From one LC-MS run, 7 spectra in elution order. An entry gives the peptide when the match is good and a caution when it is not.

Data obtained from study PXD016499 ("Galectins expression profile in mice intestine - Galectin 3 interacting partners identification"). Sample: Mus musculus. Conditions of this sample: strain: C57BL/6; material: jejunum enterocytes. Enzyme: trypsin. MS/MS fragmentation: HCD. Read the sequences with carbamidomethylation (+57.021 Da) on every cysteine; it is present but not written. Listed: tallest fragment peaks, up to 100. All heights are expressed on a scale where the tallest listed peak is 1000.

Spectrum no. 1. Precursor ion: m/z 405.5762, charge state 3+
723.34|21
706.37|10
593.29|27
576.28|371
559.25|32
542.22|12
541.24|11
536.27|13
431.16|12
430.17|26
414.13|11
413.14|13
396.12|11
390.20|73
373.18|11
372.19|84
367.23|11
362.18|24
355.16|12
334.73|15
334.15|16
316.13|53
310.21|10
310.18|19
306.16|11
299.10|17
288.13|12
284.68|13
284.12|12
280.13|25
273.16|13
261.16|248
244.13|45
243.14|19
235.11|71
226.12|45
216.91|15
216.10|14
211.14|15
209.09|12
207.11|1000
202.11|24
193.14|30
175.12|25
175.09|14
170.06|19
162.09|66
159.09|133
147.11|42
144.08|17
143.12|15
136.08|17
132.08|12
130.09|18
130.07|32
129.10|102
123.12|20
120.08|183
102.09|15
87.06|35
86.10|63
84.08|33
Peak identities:
| m/z | ion |
|---|---|
| 129.10 | y1-H2O |
| 86.10 | imm L/I |
| 147.11 | y1 |
| 84.08 | imm K-NH3 |
| 593.29 | y5 |
| 310.18 | y2 |
| 130.09 | y1-NH3 |
| 136.08 | imm Y |
| 536.27 | y4 |
| 706.37 | y6 |
ID: AKPLVLGPEYK (secure, 99%)
Mass error: -0.2 ppm | Cleavages seen: 5 of 10 | From protein: N-acetylgalactosaminyltransferase 7 (Galnt7, Q80VA0) | Precursor neutral mass: 1213.707 Da

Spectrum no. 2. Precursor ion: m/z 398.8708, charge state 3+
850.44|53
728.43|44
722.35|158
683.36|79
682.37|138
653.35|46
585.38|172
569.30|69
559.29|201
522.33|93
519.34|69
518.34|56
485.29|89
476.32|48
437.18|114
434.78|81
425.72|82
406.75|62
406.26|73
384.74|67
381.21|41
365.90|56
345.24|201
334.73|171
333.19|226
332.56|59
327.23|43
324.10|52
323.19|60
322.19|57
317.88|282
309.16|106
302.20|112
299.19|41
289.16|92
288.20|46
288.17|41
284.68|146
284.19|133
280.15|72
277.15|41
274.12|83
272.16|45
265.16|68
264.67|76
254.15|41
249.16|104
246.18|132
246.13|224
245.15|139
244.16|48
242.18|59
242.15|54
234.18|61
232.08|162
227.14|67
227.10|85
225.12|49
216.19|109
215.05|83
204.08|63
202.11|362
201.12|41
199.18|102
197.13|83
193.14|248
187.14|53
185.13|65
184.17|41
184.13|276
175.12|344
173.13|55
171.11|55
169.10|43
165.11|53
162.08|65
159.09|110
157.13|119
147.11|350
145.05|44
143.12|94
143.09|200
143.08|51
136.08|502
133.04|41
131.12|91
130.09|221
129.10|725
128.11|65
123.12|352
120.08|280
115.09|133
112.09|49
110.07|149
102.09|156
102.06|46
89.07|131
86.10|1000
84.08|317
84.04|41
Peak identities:
| m/z | ion |
|---|---|
| 86.10 | imm L/I |
| 129.10 | y1-H2O |
| 136.08 | imm Y |
| 147.11 | y1 |
| 84.08 | imm K-NH3 |
| 333.19 | y2 |
| 130.09 | y1-NH3 |
| 559.29 | y4 |
| 232.08 | b2 |
| 722.35 | y5 |
| 159.09 | imm W |
| 425.72 | y6++ |
| 280.15 | y4++ |
| 204.08 | a2 |
| 850.44 | y6 |
| 102.06 | imm E |
| 84.04 | imm E-H2O |
| 133.04 | imm C(cam) |
ID: ACIKYPEWK (secure, 99%)
Mass error: +0.2 ppm | Cleavages seen: 6 of 8 | From protein: START domain-containing protein 10 (Stard10, Q9JMD3) | Precursor neutral mass: 1193.591 Da

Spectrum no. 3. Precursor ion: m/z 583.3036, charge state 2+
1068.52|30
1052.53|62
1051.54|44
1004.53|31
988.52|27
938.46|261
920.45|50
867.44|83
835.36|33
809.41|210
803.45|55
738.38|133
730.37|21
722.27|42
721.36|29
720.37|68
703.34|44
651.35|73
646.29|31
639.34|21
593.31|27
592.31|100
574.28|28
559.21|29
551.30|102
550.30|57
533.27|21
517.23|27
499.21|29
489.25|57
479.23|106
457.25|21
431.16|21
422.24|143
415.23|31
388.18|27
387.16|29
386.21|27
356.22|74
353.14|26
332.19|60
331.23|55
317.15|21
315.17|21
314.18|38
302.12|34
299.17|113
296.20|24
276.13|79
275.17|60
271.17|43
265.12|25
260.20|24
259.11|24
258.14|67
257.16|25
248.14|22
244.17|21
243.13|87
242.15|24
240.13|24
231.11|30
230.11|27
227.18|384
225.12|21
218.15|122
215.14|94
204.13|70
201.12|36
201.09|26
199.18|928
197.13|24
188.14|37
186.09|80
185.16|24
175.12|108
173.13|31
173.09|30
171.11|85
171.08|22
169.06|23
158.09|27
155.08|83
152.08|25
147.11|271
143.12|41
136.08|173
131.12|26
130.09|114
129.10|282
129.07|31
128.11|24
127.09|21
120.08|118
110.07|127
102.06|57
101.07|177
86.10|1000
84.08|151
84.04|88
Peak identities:
| m/z | ion |
|---|---|
| 86.10 | imm L/I |
| 129.10 | y1-H2O |
| 147.11 | y1 |
| 101.07 | imm Q |
| 84.08 | imm K-NH3 |
| 120.08 | imm F |
| 130.09 | y1-NH3 |
| 299.17 | b3 |
| 479.23 | y4 |
| 551.30 | p-CH4SO++ |
| 592.31 | y5 |
| 84.04 | imm Q-NH3 |
| 171.11 | b2 |
| 867.44 | y7 |
| 204.13 | y2 |
| 720.37 | y6 |
| 332.19 | y3 |
| 703.34 | y6-NH3 |
| 271.17 | a3 |
| 143.12 | a2 |
| 415.23 | y4-CH4SO |
| 988.52 | y9-CH4SO |
| 315.17 | y3-NH3 |
ID: IGQFQLM(+15.99)QGK (secure, 99%)
Mass error: -3.0 ppm | Cleavages seen: 8 of 9 | From protein: Isovaleryl-CoA dehydrogenase, mitochondrial (Ivd, Q9JHI5) | Precursor neutral mass: 1164.593 Da
Likely interfering peptide: LLEASTQFQK (2+), giving b2 227.18, y2 275.17, b3 356.22, y3 422.24, y4 550.30, y5 651.35, y6 738.38, y7 809.41, y8 938.46, y9 1051.54

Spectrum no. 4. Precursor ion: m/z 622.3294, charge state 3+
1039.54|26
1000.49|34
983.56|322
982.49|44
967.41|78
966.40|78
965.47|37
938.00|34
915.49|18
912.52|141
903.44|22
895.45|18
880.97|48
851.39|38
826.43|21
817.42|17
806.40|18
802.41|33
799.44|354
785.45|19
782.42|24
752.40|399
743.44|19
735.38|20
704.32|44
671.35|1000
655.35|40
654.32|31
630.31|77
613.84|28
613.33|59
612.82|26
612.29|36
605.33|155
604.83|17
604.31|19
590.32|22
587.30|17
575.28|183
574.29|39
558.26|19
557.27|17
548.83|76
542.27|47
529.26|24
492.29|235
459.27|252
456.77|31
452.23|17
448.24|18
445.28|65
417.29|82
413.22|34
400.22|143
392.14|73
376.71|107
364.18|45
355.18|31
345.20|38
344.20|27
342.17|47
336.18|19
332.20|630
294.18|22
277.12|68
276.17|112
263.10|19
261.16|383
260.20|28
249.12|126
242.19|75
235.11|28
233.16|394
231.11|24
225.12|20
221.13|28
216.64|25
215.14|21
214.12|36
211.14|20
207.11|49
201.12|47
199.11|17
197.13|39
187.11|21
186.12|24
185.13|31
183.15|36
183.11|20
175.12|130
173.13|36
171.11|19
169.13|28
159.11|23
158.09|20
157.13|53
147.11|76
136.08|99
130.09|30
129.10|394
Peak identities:
| m/z | ion |
|---|---|
| 752.40 | y6 |
| 175.12 | y1 |
| 376.71 | y6++ |
| 630.31 | b6 |
| 542.27 | y4 |
| 364.18 | b7++ |
| 982.49 | b10-H2O |
| 655.35 | y5 |
| 612.29 | b6-H2O |
| 1000.49 | b10 |
| 413.22 | y3 |
| 355.18 | b7-H2O++ |
| 1039.54 | y9 |
| 529.26 | b5 |
| 826.43 | b8 |
| 735.38 | y6-NH3 |
| 158.09 | y1-NH3 |
| 895.45 | b9-H2O |
ID: DGKEVTPVSSIPIETHR (probable, 90%)
Mass error: -1.4 ppm | Cleavages seen: 10 of 16 | Precursor neutral mass: 1863.966 Da
Likely interfering peptide: FEDFEPSDTR (2+), giving y2 276.17, b2 277.12, b3 392.14, y5 575.28, y6 704.32, y7 851.39

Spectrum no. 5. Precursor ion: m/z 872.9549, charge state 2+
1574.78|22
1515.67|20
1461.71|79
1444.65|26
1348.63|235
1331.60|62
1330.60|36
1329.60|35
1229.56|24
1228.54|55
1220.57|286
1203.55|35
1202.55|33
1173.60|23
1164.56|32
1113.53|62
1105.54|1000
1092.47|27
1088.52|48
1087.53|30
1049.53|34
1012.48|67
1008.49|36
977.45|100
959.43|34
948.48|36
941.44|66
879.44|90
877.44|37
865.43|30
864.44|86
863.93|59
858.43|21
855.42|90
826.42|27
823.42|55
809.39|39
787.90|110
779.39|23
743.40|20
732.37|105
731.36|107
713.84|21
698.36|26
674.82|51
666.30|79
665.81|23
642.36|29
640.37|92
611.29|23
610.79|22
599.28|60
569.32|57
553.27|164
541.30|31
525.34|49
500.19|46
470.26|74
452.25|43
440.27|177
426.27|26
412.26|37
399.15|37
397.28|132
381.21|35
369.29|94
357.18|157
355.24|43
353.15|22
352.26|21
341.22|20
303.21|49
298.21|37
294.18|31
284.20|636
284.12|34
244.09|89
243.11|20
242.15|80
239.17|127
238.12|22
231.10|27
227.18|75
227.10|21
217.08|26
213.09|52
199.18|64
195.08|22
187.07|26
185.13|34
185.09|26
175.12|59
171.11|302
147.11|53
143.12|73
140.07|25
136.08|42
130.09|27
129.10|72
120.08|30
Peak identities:
| m/z | ion |
|---|---|
| 1105.54 | y8 |
| 284.20 | b3 |
| 171.11 | b2 |
| 1220.57 | y9 |
| 1348.63 | y10 |
| 440.27 | y3 |
| 553.27 | y8++ |
| 357.18 | int(LQD) |
| 397.28 | b4 |
| 787.90 | y12++ |
| 731.36 | y11++ |
| 732.37 | y5 |
| 369.29 | a4 |
| 640.37 | b6 |
| 879.44 | y6 |
| 244.09 | int(QD) |
| 864.44 | p-NH3++ |
| 242.15 | int(LQ) |
| 666.30 | y10-NH3++ |
| 1461.71 | y11 |
| 227.18 | int(LL) |
| 470.26 | int(LLQD) |
| 143.12 | a2 |
| 129.10 | y1-H2O |
| 199.18 | int(LL-CO) |
| 1331.60 | y10-NH3 |
| 569.32 | y4 |
| 823.42 | y13++ |
| 147.11 | y1 |
| 213.09 | int(DP) |
| 674.82 | y10++ |
| 303.21 | y2 |
| 525.34 | b5 |
| 1088.52 | y8-NH3 |
| 355.24 | int(LLQ) |
| 136.08 | imm Y |
| 298.21 | int(ALL) |
| 1330.60 | y10-H2O |
| 1008.49 | y7 |
| 1203.55 | y9-NH3 |
| 185.13 | int(AL) |
| 1202.55 | y9-H2O |
| 1087.53 | y8-H2O |
| 120.08 | imm F |
| 130.09 | y1-NH3 |
| 426.27 | int(ALLQ) |
| 185.09 | int(DP-CO) |
| 611.29 | y9++ 13C |
| 779.39 | y12-NH3++ |
| 665.81 | y10-H2O++ |
| 610.79 | y9++ |
| 1574.78 | y12 |
| 227.10 | int(PE) |
ID: VALLQDPEFYEHRK (secure, 99%)
Mass error: +0.5 ppm | Cleavages seen: 13 of 13 | Precursor neutral mass: 1743.895 Da
Likely interfering peptide: ETADTDTADQVM(+15.99)ASFK (2+), giving b2 231.10, y2 294.18, y3 381.21, y4 452.25, y5 599.28, y6 698.36, y7 826.42, y8 941.44, y9 1012.48, y10 1113.53, y12 1329.60, y14 1515.67

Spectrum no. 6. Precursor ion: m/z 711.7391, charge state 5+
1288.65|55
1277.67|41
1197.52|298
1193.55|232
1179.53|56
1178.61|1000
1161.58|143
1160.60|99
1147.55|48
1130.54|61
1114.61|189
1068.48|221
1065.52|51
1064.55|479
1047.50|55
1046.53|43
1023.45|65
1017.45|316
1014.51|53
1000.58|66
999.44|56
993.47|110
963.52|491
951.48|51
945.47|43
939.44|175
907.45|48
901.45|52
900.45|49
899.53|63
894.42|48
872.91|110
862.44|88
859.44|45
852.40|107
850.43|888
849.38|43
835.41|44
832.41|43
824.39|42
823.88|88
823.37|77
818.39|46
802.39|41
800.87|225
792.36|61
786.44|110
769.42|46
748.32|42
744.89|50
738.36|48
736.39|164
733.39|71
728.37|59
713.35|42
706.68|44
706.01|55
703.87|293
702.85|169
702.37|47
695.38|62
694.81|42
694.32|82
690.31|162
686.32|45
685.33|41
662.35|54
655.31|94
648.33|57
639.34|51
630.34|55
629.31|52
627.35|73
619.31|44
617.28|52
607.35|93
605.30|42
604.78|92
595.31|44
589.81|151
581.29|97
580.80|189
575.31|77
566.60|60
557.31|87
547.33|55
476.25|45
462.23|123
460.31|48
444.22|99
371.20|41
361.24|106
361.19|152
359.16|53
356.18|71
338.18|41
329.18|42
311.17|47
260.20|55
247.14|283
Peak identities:
| m/z | ion |
|---|---|
| 1017.45 | y9 |
| 800.87 | b13++ |
| 872.91 | y15++ |
| 823.88 | y14++ 13C |
| 823.37 | y14++ |
| 1130.54 | y10 |
| 792.36 | b13-NH3++ |
| 566.60 | b14+++ |
| 999.44 | y9-H2O |
| 617.28 | y5 |
| 951.48 | b8 |
| 476.25 | b8++ |
| 849.38 | b14++ |
| 748.32 | y6 |
| 329.18 | b6-H2O++ |
| 371.20 | y3 |
| 338.18 | b6++ |
ID: IVHHTSFEMM(+15.99)KENPLVNYTHLPTAMMDHSK (uncertain, 45%); or IVHHTSFEM(+15.99)MKENPLVNYTHLPTAMMDHSK (uncertain, 45%)
The peaks do not settle the modification site.
From protein: Sulfotransferase 1B1 (Sult1b1, Q9QWG7) | Precursor neutral mass: 3553.659 Da

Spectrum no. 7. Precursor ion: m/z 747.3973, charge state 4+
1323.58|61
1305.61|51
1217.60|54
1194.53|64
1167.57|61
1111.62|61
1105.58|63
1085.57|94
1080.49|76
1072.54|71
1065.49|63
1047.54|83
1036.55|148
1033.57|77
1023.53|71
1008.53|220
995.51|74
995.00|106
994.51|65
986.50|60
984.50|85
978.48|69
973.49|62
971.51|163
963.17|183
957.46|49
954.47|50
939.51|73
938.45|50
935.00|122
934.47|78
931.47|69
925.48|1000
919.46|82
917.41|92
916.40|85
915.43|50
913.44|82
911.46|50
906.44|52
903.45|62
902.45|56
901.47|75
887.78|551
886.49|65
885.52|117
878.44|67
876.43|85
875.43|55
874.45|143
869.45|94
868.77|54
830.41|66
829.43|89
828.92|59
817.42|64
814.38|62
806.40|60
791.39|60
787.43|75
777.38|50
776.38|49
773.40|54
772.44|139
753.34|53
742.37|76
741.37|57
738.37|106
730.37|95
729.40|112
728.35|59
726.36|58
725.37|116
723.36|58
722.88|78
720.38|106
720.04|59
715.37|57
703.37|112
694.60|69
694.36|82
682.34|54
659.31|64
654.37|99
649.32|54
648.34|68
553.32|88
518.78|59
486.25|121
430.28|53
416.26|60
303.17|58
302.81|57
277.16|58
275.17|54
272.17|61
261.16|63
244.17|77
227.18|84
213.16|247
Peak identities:
| m/z | ion |
|---|---|
| 925.48 | y24+++ |
| 887.78 | y23+++ |
| 213.16 | b2 |
| 1008.53 | b18++ |
| 963.17 | y25+++ |
| 971.51 | y8 |
| 874.45 | y7 |
| 935.00 | b17++ |
| 486.25 | y8++ |
| 720.38 | y18+++ 13C |
| 654.37 | y5 |
| 869.45 | b16-H2O++ |
| 1085.57 | b20++ |
| 553.32 | y4 |
| 227.18 | int(LI) |
| 694.36 | y24++++ |
| 901.47 | y15++ |
| 694.60 | y24++++ 13C |
| 817.42 | y6 |
| 261.16 | int(LF) |
| 416.26 | y3 |
| 791.39 | y20+++ |
| 828.92 | b15++ |
| 720.04 | y18+++ |
| 277.16 | y4++ |
| 303.17 | y2 |
| 868.77 | y22+++ |
| 1217.60 | b22++ |
| 954.47 | y8-NH3 |
| 957.46 | y16-NH3++ |
ID: VLIGTMVDRAEAERDVLFPGYTHLQR (secure, 99%)
Mass error: +3.6 ppm | Cleavages seen: 16 of 25 | From protein: Argininosuccinate lyase (Asl, Q91YI0) | Precursor neutral mass: 2985.560 Da